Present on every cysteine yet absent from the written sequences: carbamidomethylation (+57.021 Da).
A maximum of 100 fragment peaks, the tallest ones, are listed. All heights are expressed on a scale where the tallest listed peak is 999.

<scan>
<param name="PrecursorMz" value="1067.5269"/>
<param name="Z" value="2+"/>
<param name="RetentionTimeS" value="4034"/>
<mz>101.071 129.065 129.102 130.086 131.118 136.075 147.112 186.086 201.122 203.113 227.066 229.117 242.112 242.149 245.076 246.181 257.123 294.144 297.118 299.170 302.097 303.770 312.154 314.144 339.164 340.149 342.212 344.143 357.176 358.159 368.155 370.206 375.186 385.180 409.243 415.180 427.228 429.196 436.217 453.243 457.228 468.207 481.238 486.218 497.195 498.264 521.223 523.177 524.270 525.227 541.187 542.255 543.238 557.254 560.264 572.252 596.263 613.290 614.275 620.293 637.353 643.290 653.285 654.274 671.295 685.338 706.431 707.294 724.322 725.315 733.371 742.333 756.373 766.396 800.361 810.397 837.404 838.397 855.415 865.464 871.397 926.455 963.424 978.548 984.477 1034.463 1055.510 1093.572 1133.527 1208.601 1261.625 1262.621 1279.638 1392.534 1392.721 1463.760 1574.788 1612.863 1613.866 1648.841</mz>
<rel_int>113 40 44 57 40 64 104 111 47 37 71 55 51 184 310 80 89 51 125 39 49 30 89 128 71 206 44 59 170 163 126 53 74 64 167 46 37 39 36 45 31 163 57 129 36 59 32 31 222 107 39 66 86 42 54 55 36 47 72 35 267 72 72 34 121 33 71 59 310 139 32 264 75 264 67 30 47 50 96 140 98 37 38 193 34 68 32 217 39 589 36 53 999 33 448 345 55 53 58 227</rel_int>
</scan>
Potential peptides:
#1 EDLQGQAIAN[Deamidated]DIVELDYVK [confident]
Mods: deamidation on N10
Error: -4.0 ppm
Intensity explained: 77%
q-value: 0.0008
Measured neutral mass: 2133.039 Da
Residues the ladder does not order: E1-D2
Fragment annotation: y1 at 147.11, y2 at 246.18, y3 at 409.24, y4 at 524.27, y5 at 637.35, y6 at 766.40, y7 at 865.46, y8 at 978.55, y9 at 1093.57, y10 at 1208.60, y11 at 1279.64, y12 at 1392.72, y13 at 1463.76, y15 at 1648.84, b2 at 245.08, b3 at 358.16, b4 at 486.22, b5 at 543.24, b6 at 671.30, b7 at 742.33, b8 at 855.42, b9 at 926.46, y1-H2O at 129.10, y1-NH3 at 130.09, y11-H2O at 1261.63, y11-NH3 at 1262.62, y14-NH3 at 1574.79, b2-H2O at 227.07, b3-H2O at 340.15, b4-H2O at 468.21, b5-H2O at 525.23, b6-H2O at 653.29, b6-NH3 at 654.27, b7-H2O at 724.32, b7-NH3 at 725.32, b8-H2O at 837.40, b8-NH3 at 838.40, int. QG at 186.09, int. DL-CO at 201.12, int. DL at 229.12, int. LQ at 242.15, int. GQA at 257.12, int. LQG at 299.17, int. AN[Deamidated]D at 302.10, int. QGQ at 314.14, int. N[Deamidated]DI at 344.14, int. DLQ at 357.18, int. GQAI at 370.21, int. QGQA at 385.18, int. IAN[Deamidated]D at 415.18, int. LQGQ at 427.23, int. DIVE at 457.23, int. ELDY at 521.22, imm(Q) at 101.07, imm(Y) at 136.08

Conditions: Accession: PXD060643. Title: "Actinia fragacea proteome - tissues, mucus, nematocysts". The sample under study is from Actinia fragacea. Proteolysis: trypsin. Spectra were acquired on Q Exactive HF.